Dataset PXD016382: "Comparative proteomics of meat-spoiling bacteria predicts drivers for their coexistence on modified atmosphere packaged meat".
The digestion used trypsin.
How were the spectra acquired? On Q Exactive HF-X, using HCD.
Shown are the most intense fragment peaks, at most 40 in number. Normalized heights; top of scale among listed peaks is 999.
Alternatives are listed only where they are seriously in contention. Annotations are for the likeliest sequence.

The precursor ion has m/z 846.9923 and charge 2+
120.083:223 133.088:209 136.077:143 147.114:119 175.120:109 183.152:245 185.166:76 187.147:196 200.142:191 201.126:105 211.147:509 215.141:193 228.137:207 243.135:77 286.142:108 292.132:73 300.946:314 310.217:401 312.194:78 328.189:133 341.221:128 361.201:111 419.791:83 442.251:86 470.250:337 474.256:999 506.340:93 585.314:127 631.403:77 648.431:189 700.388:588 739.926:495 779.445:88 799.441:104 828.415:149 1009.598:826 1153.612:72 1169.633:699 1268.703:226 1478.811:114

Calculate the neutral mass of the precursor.
M = (m/z − 1.00728) × 2 = 1691.970 Da.

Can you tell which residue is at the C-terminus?
Arginine, R.

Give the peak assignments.
1009.598	y8
1169.633	y9
700.388	y5
211.147	internal-LP
739.926	y12++
310.217	internal-PLV
470.250	internal-PLVC[Carbamidomethyl]
183.152	internal-LP-CO
1268.703	y10
187.147	a2
215.141	b2
585.314	y9++
1478.811	y12
361.201	y2
175.120	y1
799.441	y6
506.340	b5-H2O
312.194	b3
243.135	internal-LE

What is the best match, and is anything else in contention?
TLPLVC[Carbamidomethyl]PLVPLEWR, 0.99

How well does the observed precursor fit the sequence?
Error in ppm: +15.8 (calculated m/z 846.9789).

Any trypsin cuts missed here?
None present.

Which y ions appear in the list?
y1, y2, y5, y6, y8, y9, y10 and y12.

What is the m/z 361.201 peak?
The ion y2 gives the peak at m/z 361.201; it corresponds to the last 2 residues (WR), charge 1+.